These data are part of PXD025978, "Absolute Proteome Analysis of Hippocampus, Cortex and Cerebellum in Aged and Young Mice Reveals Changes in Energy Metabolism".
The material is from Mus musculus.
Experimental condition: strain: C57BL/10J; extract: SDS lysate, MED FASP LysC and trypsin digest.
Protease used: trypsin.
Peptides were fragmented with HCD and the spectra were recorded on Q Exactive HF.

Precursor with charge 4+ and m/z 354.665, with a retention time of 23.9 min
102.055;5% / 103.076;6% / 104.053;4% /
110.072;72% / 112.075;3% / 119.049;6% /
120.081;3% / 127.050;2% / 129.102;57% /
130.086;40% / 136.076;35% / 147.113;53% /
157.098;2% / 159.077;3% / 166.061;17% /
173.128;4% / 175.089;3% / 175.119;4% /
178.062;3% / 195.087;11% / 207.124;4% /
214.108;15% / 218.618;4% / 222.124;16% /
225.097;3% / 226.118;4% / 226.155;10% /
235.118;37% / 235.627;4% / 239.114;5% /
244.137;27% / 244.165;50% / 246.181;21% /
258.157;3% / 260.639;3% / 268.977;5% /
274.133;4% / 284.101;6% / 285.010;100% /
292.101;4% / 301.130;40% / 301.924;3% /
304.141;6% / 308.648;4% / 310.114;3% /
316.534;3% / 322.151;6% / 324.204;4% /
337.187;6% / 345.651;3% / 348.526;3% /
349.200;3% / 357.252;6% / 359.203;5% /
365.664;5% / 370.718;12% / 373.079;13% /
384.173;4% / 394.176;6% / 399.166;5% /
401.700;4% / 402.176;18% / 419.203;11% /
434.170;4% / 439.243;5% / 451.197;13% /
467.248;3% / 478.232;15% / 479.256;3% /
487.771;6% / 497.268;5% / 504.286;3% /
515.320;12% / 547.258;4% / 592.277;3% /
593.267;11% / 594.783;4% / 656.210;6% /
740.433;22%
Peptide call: YHTINGHN(deam)CEVK
P(correct): 80%
Next best: YHTIN(deam)GHNCEVK (confidence 15%)
Localization is not certain.
Neutral mass: 1414.631 Da
Peak assignments for the leading candidate:
110.072	H immonium
129.102	y1-H2O
147.113	y1
130.086	y1-NH3
301.130	b2
136.076	Y immonium
246.181	y2
402.176	b3
478.232	y4
451.197	y8^2
593.267	y5
394.176	y7^2
102.055	E immonium
365.664	y6^2
384.173	b3-H2O
310.114	int GHN(deam)